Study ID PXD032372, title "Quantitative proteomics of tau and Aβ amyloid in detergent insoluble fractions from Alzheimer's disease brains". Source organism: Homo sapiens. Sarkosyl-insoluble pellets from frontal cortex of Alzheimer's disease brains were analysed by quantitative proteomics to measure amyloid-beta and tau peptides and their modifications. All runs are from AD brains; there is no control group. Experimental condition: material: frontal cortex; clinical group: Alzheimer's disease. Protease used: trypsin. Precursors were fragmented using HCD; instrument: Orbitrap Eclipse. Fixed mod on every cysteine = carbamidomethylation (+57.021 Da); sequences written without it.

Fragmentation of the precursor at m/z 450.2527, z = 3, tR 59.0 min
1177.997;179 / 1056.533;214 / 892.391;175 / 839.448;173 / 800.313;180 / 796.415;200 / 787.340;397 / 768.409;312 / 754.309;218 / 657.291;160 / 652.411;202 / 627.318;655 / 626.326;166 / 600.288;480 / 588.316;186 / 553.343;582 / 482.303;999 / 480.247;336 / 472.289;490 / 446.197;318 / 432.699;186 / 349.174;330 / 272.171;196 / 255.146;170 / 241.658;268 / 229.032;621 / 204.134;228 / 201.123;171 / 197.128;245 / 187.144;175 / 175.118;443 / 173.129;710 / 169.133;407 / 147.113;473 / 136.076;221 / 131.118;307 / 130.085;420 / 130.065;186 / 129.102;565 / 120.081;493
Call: ADRWAPVAPLPR
Certainty: 0.99
Modifications: none; Elemental formula: C62H97N19O15; Monoisotopic mass: 1347.7412 Da; Mass error: -3.6 ppm; Explained intensity: 31%; Backbone bonds with an ion: 6 of 11; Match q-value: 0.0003; Protein: Kelch repeat and BTB domain-containing protein 11 (KBTBD11, O94819); Location: 432-443; Protein's organism: Homo sapiens
Identified fragments: 175.118 y1, 272.171 y2, 482.303 y4, 241.658 y4^2+, 553.343 y5, 652.411 y6, 600.288 b5, 349.174 b6^2+, 796.415 b7, 255.146 y2-NH3, 768.409 a7